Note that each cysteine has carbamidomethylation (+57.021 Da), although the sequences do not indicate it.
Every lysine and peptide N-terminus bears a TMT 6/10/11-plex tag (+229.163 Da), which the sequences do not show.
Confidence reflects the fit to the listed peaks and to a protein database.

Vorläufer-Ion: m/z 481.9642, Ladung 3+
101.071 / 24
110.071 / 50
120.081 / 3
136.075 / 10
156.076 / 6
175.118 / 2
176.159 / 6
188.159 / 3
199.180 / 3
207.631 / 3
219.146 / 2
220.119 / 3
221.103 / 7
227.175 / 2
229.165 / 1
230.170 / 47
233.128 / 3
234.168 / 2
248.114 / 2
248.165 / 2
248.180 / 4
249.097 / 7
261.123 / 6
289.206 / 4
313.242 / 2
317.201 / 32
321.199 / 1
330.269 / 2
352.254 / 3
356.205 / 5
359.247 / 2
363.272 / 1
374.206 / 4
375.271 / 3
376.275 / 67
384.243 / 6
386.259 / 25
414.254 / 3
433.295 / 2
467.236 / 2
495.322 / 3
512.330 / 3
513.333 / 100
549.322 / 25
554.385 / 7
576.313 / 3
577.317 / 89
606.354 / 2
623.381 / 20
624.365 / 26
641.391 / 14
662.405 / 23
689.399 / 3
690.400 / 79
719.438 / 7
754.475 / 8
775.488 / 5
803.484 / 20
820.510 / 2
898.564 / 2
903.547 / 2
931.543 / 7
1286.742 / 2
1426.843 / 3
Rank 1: SPYLLQHK [confident, 99%]
PTMs: only the fixed ones
Theoretical neutral mass: 1442.8651 Da
Precursor mass error: +3.9 ppm
Share of listed intensity explained: 86%
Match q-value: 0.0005
Protein: Spermatogenesis-associated protein 20-like TRX domain-containing protein (NEMVEDRAFT_v1g171824, A7SLB5)
Species: Nematostella vectensis
Observed mass: 1442.871 Da
Peaks accounted for: y1 376.28 | y2 513.33 | y3 641.39 | y3++ 321.20 | y4 754.48 | b1 317.20 | b2 414.25 | b3 577.32 | b4 690.40 | b5 803.48 | b6 931.54 | y1-NH3 359.25 | y2-H2O 495.32 | y3-H2O 623.38 | y3-NH3 624.37 | a1 289.21 | a2 386.26 | a3 549.32 | a4 662.41 | a5 775.49 | a6 903.55 | LL-CO internal 199.18 | LL internal 227.18 | PY-CO internal 233.13 | PY internal 261.12 | PYL internal 374.21 | immonium Q 101.07 | immonium H 110.07 | immonium Y 136.08 | whole tag 230.17

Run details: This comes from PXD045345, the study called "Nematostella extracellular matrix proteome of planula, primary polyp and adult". Organism: Nematostella vectensis. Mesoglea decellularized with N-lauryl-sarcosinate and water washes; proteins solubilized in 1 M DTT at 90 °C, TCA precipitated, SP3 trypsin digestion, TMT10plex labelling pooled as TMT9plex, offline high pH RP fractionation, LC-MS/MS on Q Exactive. Experimental condition: material: decellularized mesoglea (extracellular matrix). The peptides result from digestion with trypsin. The mass spectrometer used for acquisition was Q Exactive.